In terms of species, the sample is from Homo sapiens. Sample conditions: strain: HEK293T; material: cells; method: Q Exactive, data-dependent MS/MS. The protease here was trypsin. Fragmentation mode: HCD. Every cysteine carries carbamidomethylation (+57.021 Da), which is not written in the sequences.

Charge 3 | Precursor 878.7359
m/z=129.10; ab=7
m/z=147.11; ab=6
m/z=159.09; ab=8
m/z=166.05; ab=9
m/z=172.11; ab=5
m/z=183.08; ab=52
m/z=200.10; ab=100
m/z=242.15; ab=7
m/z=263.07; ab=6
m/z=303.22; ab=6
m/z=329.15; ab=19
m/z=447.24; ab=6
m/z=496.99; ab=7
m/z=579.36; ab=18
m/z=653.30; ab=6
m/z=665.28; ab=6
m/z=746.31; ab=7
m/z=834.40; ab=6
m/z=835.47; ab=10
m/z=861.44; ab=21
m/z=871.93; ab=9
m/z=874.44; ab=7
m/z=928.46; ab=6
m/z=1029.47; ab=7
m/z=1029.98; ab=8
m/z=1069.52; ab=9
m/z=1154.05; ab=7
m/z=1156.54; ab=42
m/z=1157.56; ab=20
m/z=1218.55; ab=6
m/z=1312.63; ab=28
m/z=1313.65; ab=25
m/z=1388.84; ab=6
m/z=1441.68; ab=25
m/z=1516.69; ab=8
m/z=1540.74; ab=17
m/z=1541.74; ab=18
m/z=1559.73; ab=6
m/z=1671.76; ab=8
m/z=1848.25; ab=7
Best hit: AQETM[+15.9949]DSLAMVEGVSSCQDLYRK, very high, 98%
Molecular formula: C107H176N30O41S3 | Monoisotopic mass: 2633.1771 Da | Share of listed intensity explained: 67% | Cleavages seen: 14 of 22 | Protein match: Dynein axonemal assembly factor 5 (DNAAF5, Q86Y56) | Residues: 539-561 | Precursor neutral mass: 2633.186 Da | Stretches of unproven order: A1-Q2, T4-M5, D6-S7, G13-V14, S16-D19, L20-Y21
Fragment matches:
129.10: y1-18
147.11: y1
172.11: a2
183.08: b2-17
200.10: b2
263.07: M[+15.9949]D internal
303.22: y2
329.15: b3
579.36: y4
871.93: y15^2
928.46: y16^2
1029.47: y18^2
1069.52: y8
1156.54: y9
1312.63: y11
1441.68: y12
1540.74: y13
1541.74: y13 isotope
1671.76: y14